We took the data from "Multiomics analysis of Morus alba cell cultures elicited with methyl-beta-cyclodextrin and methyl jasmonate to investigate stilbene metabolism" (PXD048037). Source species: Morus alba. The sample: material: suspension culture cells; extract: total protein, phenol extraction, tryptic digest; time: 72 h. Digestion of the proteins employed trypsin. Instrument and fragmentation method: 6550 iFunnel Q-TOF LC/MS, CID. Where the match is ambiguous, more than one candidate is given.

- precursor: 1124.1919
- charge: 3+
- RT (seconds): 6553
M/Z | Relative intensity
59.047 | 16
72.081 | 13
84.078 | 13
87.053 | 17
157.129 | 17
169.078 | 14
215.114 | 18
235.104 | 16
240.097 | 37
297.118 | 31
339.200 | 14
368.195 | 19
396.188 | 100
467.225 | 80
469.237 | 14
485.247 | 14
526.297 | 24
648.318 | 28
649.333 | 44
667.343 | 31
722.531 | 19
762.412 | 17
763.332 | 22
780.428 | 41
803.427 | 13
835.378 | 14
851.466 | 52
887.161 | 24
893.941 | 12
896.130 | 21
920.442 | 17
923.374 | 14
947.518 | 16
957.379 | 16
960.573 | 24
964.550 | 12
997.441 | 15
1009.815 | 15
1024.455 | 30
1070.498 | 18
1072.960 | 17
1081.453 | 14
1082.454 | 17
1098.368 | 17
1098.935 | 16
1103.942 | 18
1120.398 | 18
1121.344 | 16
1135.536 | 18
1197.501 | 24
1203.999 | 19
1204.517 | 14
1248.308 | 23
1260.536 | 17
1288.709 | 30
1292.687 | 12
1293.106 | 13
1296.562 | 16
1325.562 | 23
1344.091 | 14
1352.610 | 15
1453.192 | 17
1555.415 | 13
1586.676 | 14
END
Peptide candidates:
1. (fo)-GGPGVASILAIGTSNPSNYFNQAEYADYYFR (high, 90%)
Elemental formula: C153H216N38O49 | Matched intensity: 52% | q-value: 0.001 | Neutral mass: 3369.554 Da
Ions assigned: 72.08: imm. V, 240.10: b3, 297.12: b4, 396.19: b5, 467.23: b6, 485.25: y3, 648.32: y4, 649.33: b8-H2O, 667.34: b8, 762.41: b9-H2O, 763.33: y5, 780.43: b9, 851.47: b10, 964.55: b11, 997.44: y7, 1024.46: y16++, 1072.96: y17-NH3++, 1081.45: y17++, 1197.50: y9, 1204.00: y20++, 1260.54: y21++, 1325.56: y10, 1344.09: y23-NH3++, 1352.61: y23++, 1586.68: y12